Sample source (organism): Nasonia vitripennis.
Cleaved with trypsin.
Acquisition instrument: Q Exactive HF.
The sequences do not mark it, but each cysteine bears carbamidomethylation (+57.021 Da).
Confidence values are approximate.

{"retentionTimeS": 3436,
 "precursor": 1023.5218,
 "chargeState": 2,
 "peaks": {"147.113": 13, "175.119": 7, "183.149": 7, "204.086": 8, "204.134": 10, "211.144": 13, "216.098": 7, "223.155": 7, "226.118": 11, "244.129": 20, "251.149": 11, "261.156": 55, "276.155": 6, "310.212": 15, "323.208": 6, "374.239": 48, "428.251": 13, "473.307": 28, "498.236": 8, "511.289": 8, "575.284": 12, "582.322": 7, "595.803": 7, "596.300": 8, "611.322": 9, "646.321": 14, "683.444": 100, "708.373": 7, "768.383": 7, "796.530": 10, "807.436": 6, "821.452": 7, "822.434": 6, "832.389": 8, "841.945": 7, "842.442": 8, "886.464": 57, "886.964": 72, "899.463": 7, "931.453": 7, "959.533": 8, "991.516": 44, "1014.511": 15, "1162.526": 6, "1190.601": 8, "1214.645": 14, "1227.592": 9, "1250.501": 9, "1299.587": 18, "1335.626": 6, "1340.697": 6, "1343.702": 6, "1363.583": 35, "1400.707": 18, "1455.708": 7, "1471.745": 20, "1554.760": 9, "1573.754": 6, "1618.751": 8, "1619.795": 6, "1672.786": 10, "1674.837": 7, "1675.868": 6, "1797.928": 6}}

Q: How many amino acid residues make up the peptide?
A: It has 19 residues.

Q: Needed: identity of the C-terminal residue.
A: K = lysine.

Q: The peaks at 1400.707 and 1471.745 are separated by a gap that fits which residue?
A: Gap: 71.038 | Match: alanine (A) | Residue mass: 71.037

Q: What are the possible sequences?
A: ALDKM(+15.99)AGECEEIPIVIGGK (90%)

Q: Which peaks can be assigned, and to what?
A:
y1+: 147.113
internal IP-CO: 183.149
y2+: 204.134
internal IP: 211.144
y3-NH3+: 244.129
y3+: 261.156
internal PIV: 310.212
y4+: 374.239
b4+: 428.251
y5+: 473.307
b5-CH4SO+: 511.289
b5+: 575.284
b6-CH4SO+: 582.322
b6+: 646.321
y7+: 683.444
b8-CH4SO+: 768.383
y8+: 796.530
b8+: 832.389
y17++: 931.453
p-CH4SO++: 991.516
p-H2O++: 1014.511
y11+: 1214.645
b11+: 1250.501
b12-CH4SO+: 1299.587
b12+: 1363.583
y13+: 1400.707
y14+: 1471.745
b15+: 1672.786